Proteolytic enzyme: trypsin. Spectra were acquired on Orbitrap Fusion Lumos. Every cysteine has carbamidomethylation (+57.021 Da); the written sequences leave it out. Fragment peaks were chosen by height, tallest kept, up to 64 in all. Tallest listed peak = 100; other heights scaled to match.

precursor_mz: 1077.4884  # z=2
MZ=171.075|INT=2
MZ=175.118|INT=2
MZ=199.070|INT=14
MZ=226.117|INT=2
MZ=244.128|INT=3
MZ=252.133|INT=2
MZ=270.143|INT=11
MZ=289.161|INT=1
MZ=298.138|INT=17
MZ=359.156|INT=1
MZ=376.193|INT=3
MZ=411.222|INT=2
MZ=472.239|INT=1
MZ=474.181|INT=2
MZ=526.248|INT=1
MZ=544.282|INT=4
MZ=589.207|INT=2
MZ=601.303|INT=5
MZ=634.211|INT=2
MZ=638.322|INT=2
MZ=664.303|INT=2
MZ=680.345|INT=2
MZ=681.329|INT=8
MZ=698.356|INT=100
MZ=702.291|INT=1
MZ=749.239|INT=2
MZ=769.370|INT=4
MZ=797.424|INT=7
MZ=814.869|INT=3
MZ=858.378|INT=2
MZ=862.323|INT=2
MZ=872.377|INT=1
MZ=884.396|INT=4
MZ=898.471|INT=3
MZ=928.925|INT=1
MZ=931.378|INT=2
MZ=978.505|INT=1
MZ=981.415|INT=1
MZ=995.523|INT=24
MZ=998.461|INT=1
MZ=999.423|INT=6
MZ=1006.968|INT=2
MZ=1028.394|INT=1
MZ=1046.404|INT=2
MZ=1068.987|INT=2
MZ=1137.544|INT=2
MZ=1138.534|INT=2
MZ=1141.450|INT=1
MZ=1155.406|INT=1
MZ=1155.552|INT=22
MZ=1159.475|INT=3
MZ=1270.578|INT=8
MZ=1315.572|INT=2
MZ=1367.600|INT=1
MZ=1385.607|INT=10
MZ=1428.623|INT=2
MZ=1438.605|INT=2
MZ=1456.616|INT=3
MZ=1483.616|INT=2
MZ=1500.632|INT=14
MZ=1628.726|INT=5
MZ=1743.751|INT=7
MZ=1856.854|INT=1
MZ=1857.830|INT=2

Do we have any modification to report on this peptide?
Reportable modification: yes; an acetaldehyde adduct on the N-terminus.

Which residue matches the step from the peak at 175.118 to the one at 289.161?
Observed 114.043, residue mass 114.043, matched to asparagine (N).

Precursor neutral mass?
Applying (m/z − 1.00728) × 2 yields 2152.962 Da.

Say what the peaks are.
y1 175.118
y2 289.161
y3 376.193
y5 544.282
y6 601.303
y7 698.356
y8 797.424
y9 898.471
y10 995.523
y11 1155.552
y12 1270.578
y13 1385.607
y14 1500.632
y15 1628.726
y15^2 814.869
y16 1743.751
y16^2 872.377
y17^2 928.925
y19^2 1006.968
b2 199.070
b3 298.138
b4 411.222
b5 526.248
b7 769.370
b8 884.396
b9 999.423
b13 1456.616
y7-H2O 680.345
y7-NH3 681.329
y10-NH3 978.505
y11-H2O 1137.544
y11-NH3 1138.534
y13-H2O 1367.600
y14-NH3 1483.616
y19-NH3^2 998.461
b9-H2O 981.415
b10-H2O 1141.450
b13-H2O 1438.605
a2 171.075
a3 270.143
a13 1428.623
internal GPA 226.117
internal DK 244.128
internal PGP 252.133
internal DKD 359.156
internal LDKD 472.239
internal DKDD 474.181

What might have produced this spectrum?
(+26)-DGVLDKDDDCPTVPGPASNR - 0.90

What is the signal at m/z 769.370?
The peak at m/z 769.370 is b7: the first 7 residues (DGVLDKD), charge 1+.